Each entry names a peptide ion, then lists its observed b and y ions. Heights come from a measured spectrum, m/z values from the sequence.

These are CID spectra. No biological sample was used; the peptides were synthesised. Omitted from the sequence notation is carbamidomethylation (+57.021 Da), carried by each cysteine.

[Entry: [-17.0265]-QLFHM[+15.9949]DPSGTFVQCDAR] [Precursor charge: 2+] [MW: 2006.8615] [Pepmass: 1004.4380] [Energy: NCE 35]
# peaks
361.183: 10 y3
509.251: 150 b4
521.214: 40 y4
630.771: 60 b11^2+
649.272: 100 y5
656.286: 70 b5
748.341: 60 y6
750.316: 10 y13^2+
771.313: 480 b6
818.846: 110 y14^2+
892.380: 70 y15^2+
895.409: 80 y7
948.922: 30 y16^2+
955.398: 30 b8
996.457: 40 y8
1053.478: 70 y9
1140.510: 30 y10
1237.563: 999 y11
1260.535: 20 b11
1352.590: 150 y12
1359.604: 60 b12
1487.662: 30 b13
1499.625: 90 y13
1647.693: 10 b14
1762.720: 100 b15
1833.757: 20 b16
END

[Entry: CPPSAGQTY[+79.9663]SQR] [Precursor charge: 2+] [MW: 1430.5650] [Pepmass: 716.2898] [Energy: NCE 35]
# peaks
258.091: 40 b2
355.143: 150 b3
390.210: 40 y3
431.676: 10 y6^2+
442.175: 40 b4
460.187: 20 y7^2+
513.213: 100 b5
539.222: 40 y9^2+
570.234: 70 b6
587.748: 769 y10^2+
633.239: 130 y4
636.274: 260 y11^2+
698.293: 999 b7
734.287: 140 y5
799.340: 20 b8
862.345: 10 y6
919.367: 340 y7
990.404: 210 y8
1042.370: 40 b9
1077.436: 60 y9
1129.402: 10 b10
1174.489: 300 y10
1257.461: 40 b11
END

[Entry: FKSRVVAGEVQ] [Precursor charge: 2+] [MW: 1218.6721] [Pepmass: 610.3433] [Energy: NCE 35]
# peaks
246.145: 146 y2
276.171: 49 b2
359.224: 24 b6^2+
363.203: 12 b3
375.187: 195 y3
394.742: 97 b7^2+
423.253: 12 b8^2+
429.246: 24 y8^2+
432.209: 49 y4
472.762: 37 y9^2+
487.775: 256 b9^2+
503.246: 146 y5
519.304: 110 b4
536.809: 97 y10^2+
537.309: 999 b10^2+
602.314: 231 y6
618.372: 73 b5
701.383: 61 y7
717.441: 390 b6
788.478: 329 b7
845.499: 110 b8
857.484: 61 y8
944.516: 219 y9
974.542: 390 b9
1072.611: 24 y10
1073.610: 634 b10
END

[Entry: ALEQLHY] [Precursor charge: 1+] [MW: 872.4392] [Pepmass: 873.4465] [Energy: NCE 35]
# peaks
314.171: 20 b3
319.140: 320 y2
432.224: 90 y3
442.230: 70 b4
555.314: 190 b5
560.283: 90 y4
689.325: 120 y5
692.373: 999 b6
802.409: 10 y6
END

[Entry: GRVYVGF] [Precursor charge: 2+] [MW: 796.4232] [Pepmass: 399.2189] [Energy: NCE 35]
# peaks
166.086: 440 y1
214.130: 20 b2
223.108: 719 y2
313.198: 20 b3
316.679: 50 b6^2+
322.176: 160 y3
370.708: 30 y6^2+
476.262: 180 b4
485.239: 10 y4
575.330: 999 b5
584.308: 30 y5
632.352: 669 b6
END

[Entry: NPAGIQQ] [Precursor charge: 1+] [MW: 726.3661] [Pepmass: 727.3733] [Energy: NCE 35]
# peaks
212.103: 20 b2
275.135: 200 y2
283.140: 80 b3
340.162: 280 b4
388.219: 70 y3
445.241: 270 y4
453.246: 859 b5
516.278: 240 y5
581.304: 999 b6
613.330: 689 y6
END

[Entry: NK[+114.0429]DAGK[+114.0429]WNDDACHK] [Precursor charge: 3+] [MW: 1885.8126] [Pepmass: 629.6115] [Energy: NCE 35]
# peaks
236.611: 13 b3^2+
258.123: 53 y4^2+
272.130: 27 b4^2+
284.172: 93 y2
300.640: 93 b5^2+
315.637: 53 y5^2+
357.188: 280 b2
373.150: 67 y6^2+
421.709: 40 b6^2+
430.172: 147 y7^2+
444.202: 93 y3
472.215: 120 b3
514.749: 266 b7^2+
515.240: 346 y4
523.211: 320 y8^2+
543.252: 160 b4
571.771: 226 b8^2+
600.274: 373 b5
644.280: 120 y9^2+
672.791: 240 y10^2+
686.797: 120 b10^2+
708.310: 413 y11^2+
722.316: 80 b11^2+
745.293: 360 y6
765.823: 999 y12^2+
802.331: 93 b12^2+
842.411: 213 b6
859.336: 320 y7
870.861: 160 b13^2+
886.892: 320 y13^2+
1028.491: 80 b7
1045.416: 160 y8
END

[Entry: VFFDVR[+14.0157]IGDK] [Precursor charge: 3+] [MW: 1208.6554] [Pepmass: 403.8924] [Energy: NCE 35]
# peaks
247.144: 140 b2
351.219: 340 y6^2+
482.267: 999 y8^2+
509.239: 80 b4
555.801: 260 y9^2+
END

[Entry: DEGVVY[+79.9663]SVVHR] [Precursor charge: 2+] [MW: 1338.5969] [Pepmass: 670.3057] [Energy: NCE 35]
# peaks
245.077: 160 b2
302.098: 290 b3
312.178: 130 y2
401.167: 220 b4
411.246: 160 y3
420.692: 20 y6^2+
470.226: 200 y7^2+
500.235: 60 b5
510.315: 100 y4
519.760: 280 y8^2+
548.271: 589 y9^2+
583.250: 20 b10^2+
597.347: 270 y5
612.792: 230 y10^2+
743.265: 50 b6
830.297: 30 b7
840.376: 669 y6
929.365: 20 b8
939.445: 999 y7
1028.434: 40 b9
1038.513: 20 y8
1095.535: 80 y9
1165.493: 130 b10
END

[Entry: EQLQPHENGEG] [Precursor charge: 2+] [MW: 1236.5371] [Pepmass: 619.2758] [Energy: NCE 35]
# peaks
258.108: 40 b2
370.154: 70 y7^2+
371.193: 40 b3
488.728: 10 b8^2+
490.725: 30 y9^2+
499.251: 50 b4
505.189: 10 y5
517.239: 10 b9^2+
554.755: 10 y10^2+
581.760: 90 b10^2+
642.248: 20 y6
733.363: 10 b6
739.301: 999 y7
862.405: 10 b7
867.359: 140 y8
980.443: 90 y9
END

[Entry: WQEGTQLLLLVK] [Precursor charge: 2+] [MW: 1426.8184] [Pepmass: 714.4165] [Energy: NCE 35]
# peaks
246.181: 49 y2
315.145: 195 b2
359.265: 158 y3
444.188: 158 b3
464.315: 24 y8^2+
472.349: 158 y4
501.209: 37 b4
557.348: 37 y10^2+
585.433: 158 y5
602.257: 24 b5
621.377: 85 y11^2+
698.517: 268 y6
730.315: 37 b6
826.576: 171 y7
843.400: 49 b7
927.624: 61 y8
956.484: 97 b8
984.645: 378 y9
1069.568: 73 b9
1113.688: 999 y10
1182.652: 85 b10
1241.746: 24 y11
1281.720: 158 b11
END

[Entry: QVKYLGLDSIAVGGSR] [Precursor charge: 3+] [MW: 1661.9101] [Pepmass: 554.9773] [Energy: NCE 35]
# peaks
175.119: 35 y1
228.134: 12 b2
262.151: 35 y2
273.653: 23 y6^2+
319.172: 267 y3
330.195: 12 y7^2+
356.229: 23 b3
373.711: 23 y8^2+
376.194: 848 y4
401.745: 12 b7^2+
431.225: 12 y9^2+
459.258: 93 b8^2+
475.262: 604 y5
487.767: 58 y10^2+
502.774: 174 b9^2+
516.278: 35 y11^2+
519.293: 81 b4
546.299: 999 y6
559.316: 35 b10^2+
572.820: 23 y12^2+
594.835: 779 b11^2+
632.377: 46 b5
644.369: 569 b12^2+
654.351: 35 y13^2+
659.383: 58 y7
672.880: 534 b13^2+
689.398: 46 b6
701.390: 139 b14^2+
718.399: 151 y14^2+
744.906: 35 b15^2+
746.416: 105 y8
767.933: 46 y15^2+
802.482: 35 b7
861.442: 35 y9
917.509: 23 b8
1004.541: 35 b9
END

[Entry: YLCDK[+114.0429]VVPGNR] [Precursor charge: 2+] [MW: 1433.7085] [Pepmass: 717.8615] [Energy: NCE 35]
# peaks
346.183: 10 y3
437.185: 20 b3
442.259: 30 y7^2+
443.236: 999 y4
499.773: 30 y8^2+
542.305: 150 y5
552.212: 30 b4
579.788: 80 y9^2+
636.330: 10 y10^2+
641.373: 60 y6
794.350: 40 b5
883.511: 40 y7
893.419: 110 b6
992.487: 749 b7
998.538: 30 y8
1089.540: 20 b8
1158.568: 20 y9
1260.604: 10 b10
END